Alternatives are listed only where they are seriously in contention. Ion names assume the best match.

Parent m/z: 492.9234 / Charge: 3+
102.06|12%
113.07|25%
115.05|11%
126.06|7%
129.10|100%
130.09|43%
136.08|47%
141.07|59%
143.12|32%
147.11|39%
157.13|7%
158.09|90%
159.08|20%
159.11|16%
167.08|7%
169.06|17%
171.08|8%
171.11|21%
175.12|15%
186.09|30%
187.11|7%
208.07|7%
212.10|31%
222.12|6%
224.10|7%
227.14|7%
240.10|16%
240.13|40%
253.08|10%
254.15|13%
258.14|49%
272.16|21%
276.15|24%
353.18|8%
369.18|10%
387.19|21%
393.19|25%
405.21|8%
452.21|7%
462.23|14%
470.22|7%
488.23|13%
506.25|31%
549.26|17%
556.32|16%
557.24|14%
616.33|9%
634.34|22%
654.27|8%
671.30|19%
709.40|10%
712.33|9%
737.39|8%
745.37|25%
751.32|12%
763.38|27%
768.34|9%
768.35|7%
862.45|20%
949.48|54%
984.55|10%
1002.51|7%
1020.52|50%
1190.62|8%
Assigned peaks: 147.11 y1 | 276.15 y2 | 506.25 y4 | 634.34 y5 | 763.38 y6 | 862.45 y7 | 949.48 y8 | 1020.52 y9 | 1190.62 y11 | 186.09 b2 | 129.10 y1-H2O | 130.09 y1-NH3 | 258.14 y2-H2O | 387.19 y3-H2O | 488.23 y4-H2O | 616.33 y5-H2O | 745.37 y6-H2O | 1002.51 y9-H2O | 169.06 b2-NH3 | 158.09 a2 | 141.07 internal-TG-H2O | 143.12 internal-GL-CO | 159.08 internal-TG | 159.11 internal-SV-CO | 171.11 internal-GL | 187.11 internal-SV | 254.15 internal-TGL-H2O | 272.16 internal-TGL | 102.06 Imm-E
Leading candidate: NATGLASVEKTEEK, high
Modifications: none
Elemental formula: C61H105N17O25
Calculated monoisotopic mass: 1475.7468 Da
Explained intensity: 65%
Bond coverage: 10 of 13
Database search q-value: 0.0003
Source protein: Ribonucleoside-diphosphate reductase (BG04_1398, A0A0B6AVP0)
Location: 137-150
Species: Priestia megaterium
Observed mass: 1475.748 Da
Order taken from the database: N1-A2, G4-L5, T11-E12

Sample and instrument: organism=Priestia megaterium NBRC 15308 = ATCC 14581. Digest: trypsin. MS used: Q Exactive.